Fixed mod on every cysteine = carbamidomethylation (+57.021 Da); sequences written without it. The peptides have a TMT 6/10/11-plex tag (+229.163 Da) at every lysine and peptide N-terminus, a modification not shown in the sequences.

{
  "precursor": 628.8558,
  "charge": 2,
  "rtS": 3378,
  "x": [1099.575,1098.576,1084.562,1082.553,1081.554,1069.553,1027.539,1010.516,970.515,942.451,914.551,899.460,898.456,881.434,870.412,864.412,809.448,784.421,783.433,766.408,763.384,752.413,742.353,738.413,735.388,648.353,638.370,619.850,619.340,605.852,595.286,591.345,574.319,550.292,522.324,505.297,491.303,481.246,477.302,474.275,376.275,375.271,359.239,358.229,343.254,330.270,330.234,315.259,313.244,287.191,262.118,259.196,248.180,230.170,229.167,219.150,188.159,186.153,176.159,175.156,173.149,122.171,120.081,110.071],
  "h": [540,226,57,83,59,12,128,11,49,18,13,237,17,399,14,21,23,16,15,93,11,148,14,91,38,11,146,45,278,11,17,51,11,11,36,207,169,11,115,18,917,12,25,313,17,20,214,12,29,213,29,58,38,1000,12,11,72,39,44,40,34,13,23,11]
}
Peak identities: 376.28 -> y1 +K | 491.30 -> y2 +D | 638.37 -> y3 +F | 752.41 -> y4 +N | 970.52 -> y6 +AF | 287.19 -> b1 +G | 358.23 -> b2 +A | 505.30 -> b3 +F | 619.34 -> b4 +N | 766.41 -> b5 +F | 881.43 -> b6 +D | 474.28 -> y2-NH3 | 735.39 -> y4-NH3 | 864.41 -> b6-NH3 | 259.20 -> a1 | 330.23 -> a2 | 477.30 -> a3 | 591.35 -> a4 | 738.41 -> a5 | 619.85 -> precursor-H2O^2 | 262.12 -> int(FN) | 120.08 -> imm(F) | 230.17 -> whole tag
Match: GAFNFDK - 99%
Elemental formula: C53[13C]8H91N11[15N]2O15
Error: +0.3 ppm
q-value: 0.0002
Source protein: Dipeptidyl peptidase 3 (Dpp3, Q99KK7)
Position in protein: 467-473
Observed mass: 1255.697 Da
Order taken from the database: none

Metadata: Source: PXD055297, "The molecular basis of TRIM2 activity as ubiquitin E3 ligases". Species listed for the study: Homo sapiens and Mus musculus. Sample conditions: method: TMT isobaric labelling, high pH reversed-phase fractionation, nanoLC-MS/MS DDA; fraction: fraction 3. Cleaved with trypsin. Precursor fragmentation: HCD.